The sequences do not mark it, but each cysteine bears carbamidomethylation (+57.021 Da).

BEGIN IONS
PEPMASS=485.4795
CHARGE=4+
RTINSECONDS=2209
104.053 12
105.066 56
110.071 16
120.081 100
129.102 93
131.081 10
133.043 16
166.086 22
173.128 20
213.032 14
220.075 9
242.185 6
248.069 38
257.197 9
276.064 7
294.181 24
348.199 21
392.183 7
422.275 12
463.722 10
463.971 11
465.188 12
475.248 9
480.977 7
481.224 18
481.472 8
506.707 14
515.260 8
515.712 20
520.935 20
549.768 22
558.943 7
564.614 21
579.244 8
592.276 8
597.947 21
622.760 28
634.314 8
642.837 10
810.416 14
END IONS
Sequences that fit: {"SCMHRQETVDCLKKF": "confident, 99%"}
Formula: C80H131N25O25S3
Calculated monoisotopic mass: 1937.8910 Da
Bond coverage: 12 of 14
Protein match: Calcium/calmodulin-dependent protein kinase type II subunit alpha (CAMK2A, Q9UQM7)
Protein positions: 279-293
Organism: Homo sapiens
Peptide ends: one end was not made by the enzyme
Peaks accounted for: imm M at 104.053, imm H at 110.071, imm F at 120.081, imm C(cam) at 133.043, y1 at 166.086, a2 at 220.075, internal-LK at 242.185, b2 at 248.069, internal-KK at 257.197, internal-DC at 276.064, y2 at 294.181, y5^2 at 348.199, y3 at 422.275, y14^4 at 463.722, y14^4 13C at 463.971, b7^2 at 465.188, y11^3 at 475.248, prec-18^4 at 480.977, prec-17^4 at 481.224, prec-17^4 13C at 481.472, b8-18^2 at 506.707, internal-RQET at 515.260, b8^2 at 515.712, y12^3 at 520.935, y13^3 at 564.614, b10^2 at 622.760, y10^2 at 634.314, y6 at 810.416

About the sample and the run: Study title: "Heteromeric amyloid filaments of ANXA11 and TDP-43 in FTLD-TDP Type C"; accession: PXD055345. Sample species: Homo sapiens. Sample details: material: prefrontal cortex, sarkosyl-insoluble filament extract; clinical group: FTLD-TDP type C; extract: sarkosyl-insoluble, chymotrypsin digest; fraction: 3. Digested with chymotrypsin. Instrument: Q Exactive Plus; fragmentation: HCD.